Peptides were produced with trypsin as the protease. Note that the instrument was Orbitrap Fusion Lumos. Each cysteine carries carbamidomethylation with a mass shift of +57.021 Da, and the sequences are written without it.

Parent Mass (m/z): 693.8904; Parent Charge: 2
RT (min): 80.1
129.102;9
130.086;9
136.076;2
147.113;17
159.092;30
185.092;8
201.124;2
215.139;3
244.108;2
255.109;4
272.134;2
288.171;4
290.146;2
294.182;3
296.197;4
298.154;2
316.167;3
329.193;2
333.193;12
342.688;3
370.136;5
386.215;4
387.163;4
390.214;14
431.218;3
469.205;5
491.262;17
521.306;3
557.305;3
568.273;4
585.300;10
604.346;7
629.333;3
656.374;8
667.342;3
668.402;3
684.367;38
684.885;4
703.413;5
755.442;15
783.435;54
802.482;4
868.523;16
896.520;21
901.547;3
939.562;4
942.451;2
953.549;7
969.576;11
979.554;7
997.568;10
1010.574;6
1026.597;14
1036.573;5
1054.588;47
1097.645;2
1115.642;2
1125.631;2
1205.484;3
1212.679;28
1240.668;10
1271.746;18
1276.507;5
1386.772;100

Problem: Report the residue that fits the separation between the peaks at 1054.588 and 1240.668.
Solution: With a residue mass of 186.079, tryptophan (W) matches the gap of 186.080.

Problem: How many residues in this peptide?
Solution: Number of residues: 12.

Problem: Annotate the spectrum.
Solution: {"147.113": "y1 +K", "333.193": "y2 +W", "390.214": "y3 +G", "491.262": "y4 +T", "604.346": "y5 +I", "703.413": "y6 +V", "802.482": "y7 +V", "901.547": "y8 +V", "1115.642": "y10 +DV", "1271.746": "y11 +R", "272.134": "b2 +DR", "387.163": "b3 +D", "585.300": "b5 +VV", "684.367": "b6 +V", "342.688": "b6²⁺", "783.435": "b7 +V", "896.520": "b8 +I", "997.568": "b9 +T", "1054.588": "b10 +G", "1240.668": "b11 +W", "129.102": "y1-H2O", "130.086": "y1-NH3", "316.167": "y2-NH3", "1097.645": "y10-H2O", "255.109": "b2-NH3", "370.136": "b3-NH3", "469.205": "b4-NH3", "568.273": "b5-NH3", "667.342": "b6-NH3", "979.554": "b9-H2O", "1036.573": "b10-H2O", "557.305": "a5", "656.374": "a6", "755.442": "a7", "868.523": "a8", "969.576": "a9", "1026.597": "a10", "1212.679": "a11", "684.885": "parent-H2O²⁺", "1386.772": "parent", "215.139": "internal IT", "244.108": "internal GW", "159.092": "immonium W"}

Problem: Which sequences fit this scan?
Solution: DRDVVVVITGWK (99%)

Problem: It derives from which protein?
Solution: Pyruvate kinase (g.17756, A0A1B6F736, Cuerna arida), residues 568 to 579 (not unique: other genes encoding it, 2).

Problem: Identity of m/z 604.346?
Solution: The peak at m/z 604.346 is the ion y5, which here means the last 5 residues (ITGWK), charge 1+.

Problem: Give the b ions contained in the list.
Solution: b2, b3, b5, b6, b7, b8, b9, b10 and b11.